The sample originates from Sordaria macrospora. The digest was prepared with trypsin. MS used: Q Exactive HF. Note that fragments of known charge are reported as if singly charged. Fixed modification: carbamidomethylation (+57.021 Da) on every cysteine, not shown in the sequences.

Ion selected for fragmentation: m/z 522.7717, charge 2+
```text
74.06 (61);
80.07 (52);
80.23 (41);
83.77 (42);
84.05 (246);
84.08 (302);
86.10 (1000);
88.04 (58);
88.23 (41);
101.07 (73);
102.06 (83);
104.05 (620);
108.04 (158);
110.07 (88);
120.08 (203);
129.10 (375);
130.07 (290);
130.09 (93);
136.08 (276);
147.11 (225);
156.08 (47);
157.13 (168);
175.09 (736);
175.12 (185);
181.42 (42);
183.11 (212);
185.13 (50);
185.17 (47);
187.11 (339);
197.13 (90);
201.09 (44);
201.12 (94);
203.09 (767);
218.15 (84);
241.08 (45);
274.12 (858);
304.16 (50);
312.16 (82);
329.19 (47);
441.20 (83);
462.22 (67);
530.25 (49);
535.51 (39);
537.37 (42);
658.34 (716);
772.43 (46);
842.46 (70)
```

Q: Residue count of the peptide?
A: 10 residues long.

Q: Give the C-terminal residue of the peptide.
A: Lysine, written K.

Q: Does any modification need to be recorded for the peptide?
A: No, there is none to report.

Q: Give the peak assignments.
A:
  84.05 Imm-E-H2O
  84.08 Imm-K-NH3
  86.10 Imm-L/I
  88.04 Imm-D
  102.06 Imm-E
  104.05 Imm-M
  129.10 y(1)-H2O
  130.09 y(1)-NH3
  147.11 y(1)
  157.13 int(AL-CO)
  175.09 a(2)
  185.13 int(AL)
  197.13 int(PV)
  201.09 int(EA)
  201.12 y(2)-NH3
  203.09 b(2)
  218.15 y(2)
  274.12 b(3)
  312.16 int(PVD)
  329.19 y(3)-H2O
  441.20 int(PVDE)
  462.22 y(4)
  658.34 y(6)
  842.46 y(8)

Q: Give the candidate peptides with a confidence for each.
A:
1. MAALPVDEAK (very high, 99%)